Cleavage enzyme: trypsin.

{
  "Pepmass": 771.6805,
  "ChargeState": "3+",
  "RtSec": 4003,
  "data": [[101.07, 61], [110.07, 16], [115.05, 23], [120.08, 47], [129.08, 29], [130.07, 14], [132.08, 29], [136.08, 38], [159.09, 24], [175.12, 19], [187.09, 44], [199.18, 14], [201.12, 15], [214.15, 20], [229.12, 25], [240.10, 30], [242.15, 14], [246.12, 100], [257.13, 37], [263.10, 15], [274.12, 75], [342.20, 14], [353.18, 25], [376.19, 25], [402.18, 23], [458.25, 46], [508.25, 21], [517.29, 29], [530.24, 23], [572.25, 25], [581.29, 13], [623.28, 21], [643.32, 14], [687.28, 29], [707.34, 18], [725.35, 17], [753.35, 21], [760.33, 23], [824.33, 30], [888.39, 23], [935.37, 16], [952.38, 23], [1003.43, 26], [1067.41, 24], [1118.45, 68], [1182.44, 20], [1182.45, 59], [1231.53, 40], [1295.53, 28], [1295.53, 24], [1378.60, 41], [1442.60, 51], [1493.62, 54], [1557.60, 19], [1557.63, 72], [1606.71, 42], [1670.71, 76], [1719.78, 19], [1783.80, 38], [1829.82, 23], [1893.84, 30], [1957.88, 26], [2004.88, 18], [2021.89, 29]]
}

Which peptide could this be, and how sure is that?
* SWQQIIDFIDDQHDSYM(+15.99)R (confidence 0.99)

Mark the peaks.
m/z 175.12: y1
m/z 572.25: y4
m/z 687.28: y5
m/z 824.33: y6
m/z 952.38: y7
m/z 1067.41: y8
m/z 1182.45: y9
m/z 1295.53: y10
m/z 1442.60: y11
m/z 1557.63: y12
m/z 1670.71: y13
m/z 1783.80: y14
m/z 274.12: b2
m/z 402.18: b3
m/z 530.24: b4
m/z 643.32: b5
m/z 508.25: y4-64
m/z 623.28: y5-64
m/z 760.33: y6-64
m/z 888.39: y7-64
m/z 935.37: y7-17
m/z 1003.43: y8-64
m/z 1118.45: y9-64
m/z 1231.53: y10-64
m/z 1378.60: y11-64
m/z 1493.62: y12-64
m/z 1606.71: y13-64
m/z 1893.84: y15-18
m/z 2021.89: y16-18
m/z 246.12: a2
m/z 214.15: int QI-28
m/z 229.12: int ID
m/z 242.15: int QI
m/z 257.13: int QQ
m/z 263.10: int DF
m/z 342.20: int IID
m/z 376.19: int IDF
m/z 101.07: immonium Q
m/z 110.07: immonium H
m/z 120.08: immonium F
m/z 136.08: immonium Y
m/z 159.09: immonium W

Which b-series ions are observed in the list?
b2, b3, b4 and b5.

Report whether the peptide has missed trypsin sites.
Missed cleavages: none.

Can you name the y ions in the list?
y1, y4, y5, y6, y7, y8, y9, y10, y11, y12, y13 and y14.

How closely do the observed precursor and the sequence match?
The m/z calculates to 771.6795, so the error is +1.2 ppm.